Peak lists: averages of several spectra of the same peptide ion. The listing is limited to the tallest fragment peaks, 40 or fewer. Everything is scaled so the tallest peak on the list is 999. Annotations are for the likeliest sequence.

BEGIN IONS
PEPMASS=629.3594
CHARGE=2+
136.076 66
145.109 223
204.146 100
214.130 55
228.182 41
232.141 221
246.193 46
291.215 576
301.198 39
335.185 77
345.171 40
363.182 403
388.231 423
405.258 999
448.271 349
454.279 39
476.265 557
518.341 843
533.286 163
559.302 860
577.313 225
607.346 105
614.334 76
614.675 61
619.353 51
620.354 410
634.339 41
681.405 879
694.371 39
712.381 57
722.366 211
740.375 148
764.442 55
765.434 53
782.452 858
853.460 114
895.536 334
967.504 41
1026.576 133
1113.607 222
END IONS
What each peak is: 291.215 [y1], 405.258 [y2], 518.341 [y3], 681.405 [y4], 782.452 [y5], 895.536 [y6], 448.271 [y6^2], 1026.576 [y7], 232.141 [b1], 363.182 [b2], 476.265 [b3], 577.313 [b4], 740.375 [b5], 853.460 [b6], 967.504 [b7], 388.231 [y2-NH3], 764.442 [y5-H2O], 345.171 [b2-H2O], 559.302 [b4-H2O], 722.366 [b5-H2O], 204.146 [a1], 335.185 [a2], 712.381 [a5], 620.354 [precursor-H2O^2], 136.076 [immonium Y], 145.109 [cleaved tag], 765.434 [y5-H2O M+1]
Top candidate: [+144.1021]-SMLTYINK[+144.1021] (near certain, 99%)
Formula: C51[13C]6H96N12[15N]2O15S
Theoretical neutral mass: 1256.7042 Da
Bonds covered: 7 of 7
Order not shown by the fragments: none

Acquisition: The sample was prepared from Plasmodium falciparum. Fragmentation mode: HCD.